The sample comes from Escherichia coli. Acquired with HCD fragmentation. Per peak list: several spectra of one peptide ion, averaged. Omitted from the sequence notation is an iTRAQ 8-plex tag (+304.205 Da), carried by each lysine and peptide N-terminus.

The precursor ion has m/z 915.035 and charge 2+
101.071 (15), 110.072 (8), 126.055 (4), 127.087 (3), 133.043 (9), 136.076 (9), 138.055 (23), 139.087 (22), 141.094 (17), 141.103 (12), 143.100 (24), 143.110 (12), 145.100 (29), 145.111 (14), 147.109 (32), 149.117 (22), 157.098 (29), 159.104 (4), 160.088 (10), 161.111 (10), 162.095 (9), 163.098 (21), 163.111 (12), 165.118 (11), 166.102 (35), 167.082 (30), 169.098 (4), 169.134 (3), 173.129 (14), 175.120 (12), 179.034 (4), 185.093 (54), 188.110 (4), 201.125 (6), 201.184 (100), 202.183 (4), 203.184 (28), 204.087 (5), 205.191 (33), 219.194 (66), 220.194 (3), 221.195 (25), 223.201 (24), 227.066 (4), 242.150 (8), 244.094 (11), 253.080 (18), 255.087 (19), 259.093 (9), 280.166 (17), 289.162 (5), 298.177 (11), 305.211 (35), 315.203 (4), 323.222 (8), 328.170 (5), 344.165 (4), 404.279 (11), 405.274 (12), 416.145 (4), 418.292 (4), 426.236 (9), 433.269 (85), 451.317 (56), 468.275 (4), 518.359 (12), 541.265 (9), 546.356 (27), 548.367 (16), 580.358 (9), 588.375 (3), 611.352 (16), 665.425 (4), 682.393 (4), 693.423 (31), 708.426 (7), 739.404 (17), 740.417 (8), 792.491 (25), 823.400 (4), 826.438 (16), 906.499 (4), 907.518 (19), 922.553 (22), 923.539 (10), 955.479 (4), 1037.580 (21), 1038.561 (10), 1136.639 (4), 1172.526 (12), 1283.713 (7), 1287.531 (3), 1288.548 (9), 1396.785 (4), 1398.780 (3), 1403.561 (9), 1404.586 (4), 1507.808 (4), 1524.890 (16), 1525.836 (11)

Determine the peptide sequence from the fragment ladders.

Precursor record: m/z 915.035 | charge 2+ | neutral mass 1828.055 Da.

y ions: C-terminus first, starting mass water plus a proton (19.018):
y1 451.317: +432.299 = K(+304.21)
y2 580.358: +129.041 = E
y3 708.426: +128.068 = Q
y5 922.553: +214.127 = maybe L/I + T; order not shown
y6 1037.580: +115.027 = a mass that would fit D
y7 1136.639: +99.059 = V
y8 1283.713: +147.074 = F
y9 1396.785: +113.072 = L/I
Mass difference, last y ion to MH+: 432.28 = Q with the terminal +304.21

b ladder, read from the N-terminal end, beginning with a proton (1.007):
b1 433.269: +432.262 = Q with the terminal +304.21
b2 546.356: +113.087 = L/I
b3 693.423: +147.067 = F
b4 792.491: +99.068 = V
b5 907.518: +115.027 = a mass that would fit D

Reading, N- to C-terminus: QLFV{115.027}{214.127}QEK (unresolved stretches are given as masses). I and L are not distinguished.

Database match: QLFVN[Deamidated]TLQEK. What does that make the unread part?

- N[Deamidated]: calculated 115.027, observed 115.027
- TL: calculated 214.132, observed 214.127
Calculated mass 1828.056 Da; observed 1828.055 Da.

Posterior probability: 0.99
Identified fragments: 101.071: immonium Q, 305.211: cleaved tag, 405.274: a1, 433.269: b1, 451.317: y1, 518.359: a2, 546.356: b2, 580.358: y2, 665.425: a3, 693.423: b3, 708.426: y3, 792.491: b4, 907.518: b5, 922.553: y5, 1037.580: y6, 1136.639: y7, 1283.713: y8, 1396.785: y9